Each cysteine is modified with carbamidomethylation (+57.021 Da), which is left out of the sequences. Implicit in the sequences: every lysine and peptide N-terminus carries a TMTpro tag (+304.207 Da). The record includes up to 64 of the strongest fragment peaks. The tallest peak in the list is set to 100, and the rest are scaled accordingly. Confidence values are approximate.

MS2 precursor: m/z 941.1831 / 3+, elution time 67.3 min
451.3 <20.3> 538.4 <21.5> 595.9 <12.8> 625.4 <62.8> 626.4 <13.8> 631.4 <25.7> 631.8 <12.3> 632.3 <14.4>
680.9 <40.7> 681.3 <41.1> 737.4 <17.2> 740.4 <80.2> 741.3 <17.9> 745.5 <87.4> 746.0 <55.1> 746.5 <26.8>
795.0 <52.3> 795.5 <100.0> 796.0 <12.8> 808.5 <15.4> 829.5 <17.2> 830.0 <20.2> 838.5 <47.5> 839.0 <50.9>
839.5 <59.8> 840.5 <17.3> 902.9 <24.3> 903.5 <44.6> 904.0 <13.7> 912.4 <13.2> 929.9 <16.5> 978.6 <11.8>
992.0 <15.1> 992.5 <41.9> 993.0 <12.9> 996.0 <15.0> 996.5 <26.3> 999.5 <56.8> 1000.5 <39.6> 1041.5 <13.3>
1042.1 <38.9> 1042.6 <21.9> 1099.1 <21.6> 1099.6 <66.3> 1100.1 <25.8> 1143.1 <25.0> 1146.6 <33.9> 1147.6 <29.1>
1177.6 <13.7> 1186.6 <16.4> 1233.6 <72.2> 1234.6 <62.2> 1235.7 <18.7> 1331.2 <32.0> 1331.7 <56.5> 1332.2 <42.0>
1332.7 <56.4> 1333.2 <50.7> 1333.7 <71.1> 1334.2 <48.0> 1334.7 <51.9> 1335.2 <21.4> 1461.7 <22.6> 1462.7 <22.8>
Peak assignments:
y1: 451.3
y2: 538.4
b6++: 595.9
y3: 625.4
y3 13C: 626.4
b7++: 631.4
b8++: 680.9
b1: 737.4
y4: 740.4
y4 13C: 741.3
b9++: 745.5
b10++: 795.0
b2: 808.5
b11-H2O++: 829.5
b11++: 839.0
y5: 839.5
y5 13C: 840.5
b12++: 912.4
b13++: 992.5
y6: 999.5
y6 13C: 1000.5
b14++: 1042.1
b15++: 1099.6
b16++: 1143.1
y7: 1146.6
y7 13C: 1147.6
b17-NH3++ or b17-H2O++: 1177.6
b17++: 1186.6
y8: 1233.6
y8 13C: 1234.6
y10: 1461.7
y10 13C: 1462.7
Leading candidate: KAPNGNAVEVSFCVDSSK
Probability correct: 99%
Formula: C104[13C]21H204N26[15N]6O38S; Monoisotopic mass: 2820.5262 Da; Precursor mass error: +0.5 ppm; Explained intensity: 53%; Bonds covered: 14 of 17; From protein: Lipoprotein (KY5_4663c, A0A291QDA6); Location: 160-177; Observed mass: 2820.527 Da

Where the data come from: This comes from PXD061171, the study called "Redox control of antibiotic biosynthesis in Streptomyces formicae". Taxon: Streptomyces formicae. Sample conditions: material: whole-cell biomass; medium: SFM agar; time: 5 days growth. Cleavage enzyme: trypsin. Spectra were acquired by CID fragmentation; the instrument was Orbitrap Eclipse. Low-resolution MS/MS; allow 0.5 m/z on fragment masses.